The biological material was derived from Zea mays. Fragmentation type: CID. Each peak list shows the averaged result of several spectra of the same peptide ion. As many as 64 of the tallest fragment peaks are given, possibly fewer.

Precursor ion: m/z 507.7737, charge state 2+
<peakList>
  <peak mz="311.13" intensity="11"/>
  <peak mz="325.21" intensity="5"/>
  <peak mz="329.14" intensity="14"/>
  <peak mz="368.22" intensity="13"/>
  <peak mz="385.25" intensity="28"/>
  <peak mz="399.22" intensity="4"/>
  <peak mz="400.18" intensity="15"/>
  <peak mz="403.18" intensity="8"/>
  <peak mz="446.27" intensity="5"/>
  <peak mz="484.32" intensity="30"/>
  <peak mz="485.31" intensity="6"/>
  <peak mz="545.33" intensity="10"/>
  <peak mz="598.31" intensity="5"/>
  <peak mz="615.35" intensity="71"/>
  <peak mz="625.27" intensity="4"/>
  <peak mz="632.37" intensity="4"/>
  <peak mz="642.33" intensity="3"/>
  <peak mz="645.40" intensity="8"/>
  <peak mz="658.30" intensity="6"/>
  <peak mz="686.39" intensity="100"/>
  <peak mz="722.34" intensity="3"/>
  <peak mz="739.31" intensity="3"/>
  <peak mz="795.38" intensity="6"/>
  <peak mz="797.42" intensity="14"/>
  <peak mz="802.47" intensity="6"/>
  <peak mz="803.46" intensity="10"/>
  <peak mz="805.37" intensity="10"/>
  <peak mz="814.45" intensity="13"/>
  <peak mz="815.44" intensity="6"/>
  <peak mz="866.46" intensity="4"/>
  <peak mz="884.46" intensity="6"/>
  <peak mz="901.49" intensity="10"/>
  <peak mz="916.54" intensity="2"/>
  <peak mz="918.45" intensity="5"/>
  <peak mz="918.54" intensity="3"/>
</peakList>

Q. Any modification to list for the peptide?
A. The answer is yes: acetylation on the N-terminus.

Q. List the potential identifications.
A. [+42.0106]-ASQAMVPLR (prob. 99%)

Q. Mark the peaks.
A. b3-H2O+ at 311.13; b3+ at 329.14; y3-NH3+ at 368.22; y3+ at 385.25; y7-NH3++ at 399.22; b4+ at 400.18; y4+ at 484.32; y4+ iso1 at 485.31; y5+ at 615.35; y6+ at 686.39; y7-NH3+ at 797.42; y7+ at 814.45; y7+ iso1 at 815.44; y8-NH3+ at 884.46; y8+ at 901.49

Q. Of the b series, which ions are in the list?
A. b3 and b4.

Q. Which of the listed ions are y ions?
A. y3, y4, y5, y6, y7 and y8.